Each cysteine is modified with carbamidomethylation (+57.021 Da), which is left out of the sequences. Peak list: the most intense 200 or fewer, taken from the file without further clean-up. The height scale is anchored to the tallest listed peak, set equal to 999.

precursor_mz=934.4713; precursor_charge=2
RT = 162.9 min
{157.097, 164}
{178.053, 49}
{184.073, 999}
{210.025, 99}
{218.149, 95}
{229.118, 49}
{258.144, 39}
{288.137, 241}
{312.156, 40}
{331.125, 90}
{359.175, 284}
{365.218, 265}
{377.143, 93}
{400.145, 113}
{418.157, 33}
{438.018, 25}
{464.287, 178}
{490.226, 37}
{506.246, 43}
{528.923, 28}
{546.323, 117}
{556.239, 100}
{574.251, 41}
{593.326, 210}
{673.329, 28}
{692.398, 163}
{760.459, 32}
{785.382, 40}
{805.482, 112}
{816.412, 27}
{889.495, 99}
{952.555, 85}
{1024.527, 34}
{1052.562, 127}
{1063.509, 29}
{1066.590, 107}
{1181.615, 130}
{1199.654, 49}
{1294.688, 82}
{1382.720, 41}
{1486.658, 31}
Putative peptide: (+43.01)-LTDNSLDNFLVEVFAK, very likely, 85%; alternatively none of these, long shot, 15%
Explained intensity: 44%; Protein match: Inter-alpha-trypsin inhibitor heavy chain H3 (LOC106565822, A0A1S3LD30); Protein positions: 517-532; Protein's organism: Salmo salar; Measured neutral mass: 1866.928 Da
Assigned peaks: y3 (365.218) | y5 (593.326) | y4 (464.287) | b1 (157.097) | y6 (692.398) | y10 (1181.615) | y7 (805.482) | y9 (1066.590) | b5-H2O (556.239) | y2 (218.149) | int DNF (377.143) | int TDN (331.125) | y8 (952.555) | y11 (1294.688) | b5 (574.251) | b2 (258.144) | int LDNF (490.226) | int TDNS (418.157)

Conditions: Biological source: Salmo salar. Proteins were subjected to digestion with trypsin. Measurements were performed with Q Exactive as the instrument.